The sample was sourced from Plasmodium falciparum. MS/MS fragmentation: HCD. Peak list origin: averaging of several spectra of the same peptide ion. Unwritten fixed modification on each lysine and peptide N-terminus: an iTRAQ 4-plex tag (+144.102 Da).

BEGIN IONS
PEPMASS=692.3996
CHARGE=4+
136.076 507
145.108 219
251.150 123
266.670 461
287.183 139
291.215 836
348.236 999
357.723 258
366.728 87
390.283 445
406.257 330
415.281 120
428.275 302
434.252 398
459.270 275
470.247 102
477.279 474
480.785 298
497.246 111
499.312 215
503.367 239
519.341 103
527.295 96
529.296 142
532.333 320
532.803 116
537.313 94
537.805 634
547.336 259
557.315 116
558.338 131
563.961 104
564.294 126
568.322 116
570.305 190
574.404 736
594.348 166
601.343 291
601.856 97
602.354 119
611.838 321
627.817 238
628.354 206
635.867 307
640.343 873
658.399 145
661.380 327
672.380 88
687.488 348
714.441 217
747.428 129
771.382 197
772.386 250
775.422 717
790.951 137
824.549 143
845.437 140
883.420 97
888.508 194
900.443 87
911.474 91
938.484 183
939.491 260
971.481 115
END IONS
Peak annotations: y1 (291.215); y4 (574.404); b7^2 (537.805); imm(Y) (136.076); b2^2 (266.670); y2 (390.283); y5 (687.488); b2 (532.333); b9-H2O^2 (635.867); b6^2 (480.785); b4-H2O^2 (357.723); y3 (503.367); intact tag (145.108); b4-H2O (714.441); b8^2 (594.348); y10^2 (658.399); y6 (824.549); b7-NH3^2 (529.296); y9^2+i (602.354); y9^2 (601.856); b4^2 (366.728)
Candidate peptides:
* KDISVENLTYLNTYHLAIVK (very strong, 99%)
Molecular formula: C119[13C]9H208N29[15N]3O35
Theoretical neutral mass: 2765.5693 Da
Explained intensity: 40%
Backbone bonds with an ion: 13 of 19
Protein's organism: Plasmodium falciparum